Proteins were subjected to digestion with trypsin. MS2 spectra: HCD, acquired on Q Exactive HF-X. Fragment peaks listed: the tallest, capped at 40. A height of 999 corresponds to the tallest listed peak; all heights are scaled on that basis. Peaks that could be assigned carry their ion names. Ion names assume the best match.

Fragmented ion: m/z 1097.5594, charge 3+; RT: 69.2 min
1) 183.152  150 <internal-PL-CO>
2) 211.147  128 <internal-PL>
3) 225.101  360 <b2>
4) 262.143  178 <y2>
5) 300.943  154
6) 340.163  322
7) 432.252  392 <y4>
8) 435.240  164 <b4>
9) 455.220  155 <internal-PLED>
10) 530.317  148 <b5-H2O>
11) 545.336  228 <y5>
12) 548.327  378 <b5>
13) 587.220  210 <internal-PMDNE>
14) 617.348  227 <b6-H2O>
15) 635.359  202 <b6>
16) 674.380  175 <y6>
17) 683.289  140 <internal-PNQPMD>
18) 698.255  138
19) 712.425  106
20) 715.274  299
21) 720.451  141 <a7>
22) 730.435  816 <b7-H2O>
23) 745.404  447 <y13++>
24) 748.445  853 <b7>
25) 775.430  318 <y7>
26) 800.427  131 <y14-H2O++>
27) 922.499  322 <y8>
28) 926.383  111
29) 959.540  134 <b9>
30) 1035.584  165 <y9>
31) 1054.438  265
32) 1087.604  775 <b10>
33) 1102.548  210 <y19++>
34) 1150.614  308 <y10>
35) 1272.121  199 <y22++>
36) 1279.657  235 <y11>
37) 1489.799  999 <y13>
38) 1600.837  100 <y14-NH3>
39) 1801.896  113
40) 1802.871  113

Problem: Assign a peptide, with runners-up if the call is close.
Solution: {"HSPLLSLPNQPMDNEQPLEDLFTELGLDK": "99%"}